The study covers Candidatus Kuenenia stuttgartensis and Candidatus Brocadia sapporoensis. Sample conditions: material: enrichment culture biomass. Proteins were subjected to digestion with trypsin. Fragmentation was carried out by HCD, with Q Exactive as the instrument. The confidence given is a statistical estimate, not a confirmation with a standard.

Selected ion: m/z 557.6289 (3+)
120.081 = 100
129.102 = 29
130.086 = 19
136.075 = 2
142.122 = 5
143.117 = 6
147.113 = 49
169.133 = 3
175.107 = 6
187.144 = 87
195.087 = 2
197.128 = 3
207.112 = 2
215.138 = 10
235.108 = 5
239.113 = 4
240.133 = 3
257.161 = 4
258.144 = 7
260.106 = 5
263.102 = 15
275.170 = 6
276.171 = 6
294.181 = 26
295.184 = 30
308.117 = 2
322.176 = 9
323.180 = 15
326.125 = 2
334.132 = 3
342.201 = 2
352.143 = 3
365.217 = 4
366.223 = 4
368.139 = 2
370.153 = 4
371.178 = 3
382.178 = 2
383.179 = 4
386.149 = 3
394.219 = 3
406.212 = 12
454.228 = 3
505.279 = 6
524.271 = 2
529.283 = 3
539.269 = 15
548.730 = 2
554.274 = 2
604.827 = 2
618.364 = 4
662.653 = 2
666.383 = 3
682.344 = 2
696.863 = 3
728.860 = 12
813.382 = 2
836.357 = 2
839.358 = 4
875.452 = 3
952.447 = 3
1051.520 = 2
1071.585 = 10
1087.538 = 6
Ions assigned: [(147.113, "y1 +K"), (275.170, "y2 +Q"), (406.212, "y3 +M"), (505.279, "y4 +V"), (618.364, "y5 +L"), (1071.585, "y9"), (604.827, "y10^2 +H"), (728.860, "y12^2 +M[+15.9949]T"), (215.138, "b2 +TI"), (129.102, "y1-H2O"), (130.086, "y1-NH3"), (257.161, "y2-H2O"), (258.144, "y2-NH3"), (696.863, "y12-CH4SO^2"), (197.128, "b2-H2O"), (187.144, "a2"), (342.201, "internal ELV"), (368.139, "internal M[+15.9949]TH-H2O"), (386.149, "internal M[+15.9949]TH"), (454.228, "internal PVQE"), (666.383, "internal PVQELV")]
Rank 1: TIM[+15.9949]THPVQELVMQK (prob. 0.90)
Molecular formula: C72H123N19O22S2
Mass error: +7.0 ppm
Matched intensity: 45%
Source protein: Big-1 domain-containing protein (BIY37_00310, A0A1V6M3I7)
Protein positions: 46-59
Stretches of unproven order: T1-I2, M3-T4, P6-E9